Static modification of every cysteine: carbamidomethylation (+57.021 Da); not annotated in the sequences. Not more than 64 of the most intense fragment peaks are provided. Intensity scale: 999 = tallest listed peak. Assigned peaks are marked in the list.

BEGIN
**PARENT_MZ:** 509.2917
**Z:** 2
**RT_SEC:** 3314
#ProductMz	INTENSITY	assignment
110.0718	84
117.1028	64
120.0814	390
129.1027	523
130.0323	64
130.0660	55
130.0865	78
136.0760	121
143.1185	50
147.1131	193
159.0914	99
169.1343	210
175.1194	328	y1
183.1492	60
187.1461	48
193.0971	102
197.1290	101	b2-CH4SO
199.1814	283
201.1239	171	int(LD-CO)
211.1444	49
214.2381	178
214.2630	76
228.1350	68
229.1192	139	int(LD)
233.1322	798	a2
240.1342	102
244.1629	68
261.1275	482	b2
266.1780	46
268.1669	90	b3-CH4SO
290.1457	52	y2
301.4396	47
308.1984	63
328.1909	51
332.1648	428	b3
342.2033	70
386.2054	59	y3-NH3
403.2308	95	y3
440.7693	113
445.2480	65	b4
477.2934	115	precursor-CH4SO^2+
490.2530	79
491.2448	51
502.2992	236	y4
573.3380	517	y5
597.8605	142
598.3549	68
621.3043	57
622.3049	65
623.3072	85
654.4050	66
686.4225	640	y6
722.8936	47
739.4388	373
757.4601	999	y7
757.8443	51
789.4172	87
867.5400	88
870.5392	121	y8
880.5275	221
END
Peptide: M[+15.9949]LALAVLDR
Assignment confidence: high, 99%
Calculated mass: 1016.5689 Da; Precursor error: -0.0 ppm; Intensity explained: 53%; Bonds covered: 8 of 8; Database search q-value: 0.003; Protein's organism: Danio rerio; Measured neutral mass: 1016.569 Da; Order taken from the database: none

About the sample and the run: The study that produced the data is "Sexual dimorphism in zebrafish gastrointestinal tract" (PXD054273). Origin (species): Danio rerio. The sample: material: gastrointestinal tract. Proteins were proteolysed with trypsin. Instrument = Q Exactive HF; fragmentation = HCD.